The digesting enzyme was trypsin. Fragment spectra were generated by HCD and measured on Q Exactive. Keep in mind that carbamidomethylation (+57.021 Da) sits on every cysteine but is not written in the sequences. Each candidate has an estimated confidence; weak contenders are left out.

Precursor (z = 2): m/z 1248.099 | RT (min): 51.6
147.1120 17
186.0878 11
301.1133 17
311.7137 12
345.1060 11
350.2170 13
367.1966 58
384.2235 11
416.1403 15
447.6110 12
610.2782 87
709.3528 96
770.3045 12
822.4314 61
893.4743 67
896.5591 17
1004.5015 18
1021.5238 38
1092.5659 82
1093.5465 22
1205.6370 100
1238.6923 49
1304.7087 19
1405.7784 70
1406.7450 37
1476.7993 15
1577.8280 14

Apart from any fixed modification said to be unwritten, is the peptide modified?
Nope.

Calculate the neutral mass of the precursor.
Mass (neutral) 2494.183 Da, computed as (m/z − 1.00728) × 2.

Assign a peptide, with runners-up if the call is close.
{"ANDDAGDGTTTATVLAQAIVNEGYK": "near certain, 99%"}

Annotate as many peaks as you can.
147.1120 [y1]; 186.0878 [b2]; 301.1133 [b3]; 367.1966 [y3]; 384.2235 [int LAQA]; 416.1403 [b4]; 610.2782 [y5]; 709.3528 [y6]; 822.4314 [y7]; 893.4743 [y8]; 1004.5015 [y9-NH3]; 1021.5238 [y9]; 1092.5659 [y10]; 1205.6370 [y11]; 1304.7087 [y12]; 1405.7784 [y13]; 1476.7993 [y14]; 1577.8280 [y15]